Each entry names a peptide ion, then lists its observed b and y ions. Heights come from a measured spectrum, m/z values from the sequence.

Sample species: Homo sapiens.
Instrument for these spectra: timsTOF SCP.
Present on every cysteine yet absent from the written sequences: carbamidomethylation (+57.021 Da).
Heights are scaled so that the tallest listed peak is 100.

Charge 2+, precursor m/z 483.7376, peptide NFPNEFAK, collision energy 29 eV
705.357 / 100 (y6), 608.304 / 61 (y5), 494.261 / 46 (y4), 365.218 / 78 (y3), 262.119 / 59 (b2)

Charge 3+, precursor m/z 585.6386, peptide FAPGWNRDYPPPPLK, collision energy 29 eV
811.471 / 48 (y7), 804.902 / 41 (b14++), 804.420 / 60 (y14++), 768.902 / 65 (y13++), 720.375 / 61 (y12++)
699.833 / 30 (b12++), 691.864 / 56 (y11++), 648.408 / 100 (y6), 598.825 / 40 (y10++), 551.355 / 55 (y5)
454.302 / 22 (y4), 324.708 / 65 (y6++)

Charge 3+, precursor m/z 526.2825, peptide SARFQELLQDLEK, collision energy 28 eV
987.536 / 27 (y8), 858.493 / 53 (y7), 832.431 / 43 (b7), 745.409 / 55 (y6), 745.404 / 74 (y12++)
719.347 / 70 (b6), 709.886 / 85 (y11++), 632.325 / 89 (y5), 590.305 / 27 (b5), 504.266 / 54 (y4)
416.719 / 100 (b7++), 389.239 / 36 (y3), 315.178 / 68 (b3), 276.155 / 60 (y2)

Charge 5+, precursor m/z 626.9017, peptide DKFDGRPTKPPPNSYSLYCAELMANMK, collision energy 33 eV
1112.528 / 59 (b19++), 1067.468 / 54 (y9), 1043.476 / 41 (y18++), 1032.513 / 58 (b18++), 950.981 / 60 (b17++)
907.438 / 41 (y8), 894.439 / 63 (b16++), 836.400 / 59 (y7), 769.392 / 65 (b14++), 707.358 / 52 (y6)
668.854 / 100 (b12++), 594.274 / 74 (y5), 463.233 / 67 (y4), 392.196 / 86 (y3), 278.153 / 59 (y2)

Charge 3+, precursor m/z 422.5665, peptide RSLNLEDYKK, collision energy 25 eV
828.421 / 14 (b7), 795.425 / 16 (y6), 713.394 / 27 (b6), 682.341 / 35 (y5), 584.351 / 38 (b5)
553.298 / 46 (y4), 471.267 / 100 (b4), 455.237 / 52 (y7++), 438.271 / 46 (y3), 398.216 / 42 (y6++)
357.224 / 58 (b3), 275.208 / 25 (y2)

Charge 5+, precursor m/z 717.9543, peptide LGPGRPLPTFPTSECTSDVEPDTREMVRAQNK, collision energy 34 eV
1227.055 / 61 (y21++), 1176.531 / 40 (y20++), 1133.015 / 54 (y19++), 1036.594 / 46 (b10), 988.479 / 74 (y17++)
937.955 / 51 (y16++), 894.439 / 50 (y15++), 889.525 / 46 (b9), 856.427 / 79 (b16++), 836.925 / 100 (y14++)
725.888 / 55 (b14++), 722.870 / 55 (y12++), 691.425 / 55 (b7), 617.851 / 71 (b12++), 578.341 / 60 (b6)
518.801 / 45 (b10++), 423.734 / 85 (y7++)

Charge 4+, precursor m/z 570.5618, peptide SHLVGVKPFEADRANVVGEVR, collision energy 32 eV
921.995 / 66 (y17++), 843.950 / 58 (y15++), 843.468 / 41 (y8), 779.902 / 75 (y14++), 772.431 / 60 (y7)
731.376 / 71 (y13++), 721.436 / 36 (b7), 658.388 / 37 (y6), 657.842 / 7 (y12++), 640.835 / 87 (b12++)
593.341 / 52 (b6), 593.320 / 82 (y11++), 559.320 / 63 (y5), 557.802 / 70 (y10++), 500.288 / 47 (y9++)
494.272 / 100 (b5), 460.251 / 48 (y4), 437.251 / 98 (b4), 338.182 / 47 (b3), 274.187 / 93 (y2)
225.098 / 39 (b2)

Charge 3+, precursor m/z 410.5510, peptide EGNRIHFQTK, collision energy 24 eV
707.358 / 39 (b6), 550.802 / 27 (y9++), 523.287 / 67 (y4), 522.291 / 24 (y8++), 457.215 / 100 (b4)
387.219 / 17 (y6++), 376.219 / 60 (y3), 248.160 / 47 (y2)

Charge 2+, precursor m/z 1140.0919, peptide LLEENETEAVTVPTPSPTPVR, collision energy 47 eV
1151.642 / 70 (y11), 1050.594 / 100 (y10), 958.436 / 37 (b8), 951.526 / 26 (y9), 569.341 / 51 (y5)

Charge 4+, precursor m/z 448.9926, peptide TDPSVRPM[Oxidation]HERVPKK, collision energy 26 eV
740.414 / 43 (y12++), 696.898 / 100 (y11++), 569.313 / 38 (y9++), 471.329 / 29 (y4), 217.082 / 47 (b2)

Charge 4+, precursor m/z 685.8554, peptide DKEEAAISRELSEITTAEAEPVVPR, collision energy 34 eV
1087.527 / 23 (b20++), 1084.582 / 19 (y20++), 896.484 / 23 (y8), 887.447 / 38 (b16++), 767.441 / 25 (y7)
757.373 / 12 (b7), 729.857 / 39 (b13++), 696.404 / 43 (y6), 567.361 / 31 (y5), 470.309 / 51 (y4)
373.172 / 38 (b3), 371.240 / 32 (y3), 284.184 / 100 (y5++), 272.172 / 37 (y2)

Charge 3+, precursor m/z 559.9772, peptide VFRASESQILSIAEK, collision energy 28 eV
905.448 / 44 (b8), 789.928 / 65 (y14++), 777.389 / 75 (b7), 773.477 / 26 (y7), 690.357 / 66 (b6)
660.393 / 50 (y6), 561.314 / 5 (b5), 559.309 / 69 (y10++), 547.309 / 45 (y5), 460.277 / 87 (y4)
453.227 / 100 (b8++), 387.242 / 60 (y7++)

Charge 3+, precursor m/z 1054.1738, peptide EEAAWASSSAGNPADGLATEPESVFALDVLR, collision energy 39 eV
1329.571 / 44 (b14), 1245.684 / 22 (y11), 1161.481 / 20 (b12), 1000.520 / 88 (y19++), 833.488 / 66 (y7)
832.347 / 20 (b8), 745.315 / 39 (b7), 738.391 / 48 (y13++), 686.420 / 44 (y6), 658.283 / 43 (b6)
623.346 / 85 (y11++), 587.246 / 79 (b5), 502.298 / 49 (y4), 401.167 / 100 (b4), 330.130 / 79 (b3)
288.203 / 77 (y2)

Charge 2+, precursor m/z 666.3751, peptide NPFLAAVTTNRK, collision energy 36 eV
1120.647 / 33 (y10), 973.579 / 52 (y9), 860.495 / 38 (y8), 814.446 / 66 (b8), 789.458 / 96 (y7)
718.421 / 45 (y6), 713.398 / 75 (b7), 619.352 / 38 (y5), 614.330 / 40 (b6), 543.293 / 65 (b5)
518.305 / 7 (y4), 472.255 / 100 (b4), 417.257 / 67 (y3), 359.171 / 96 (b3)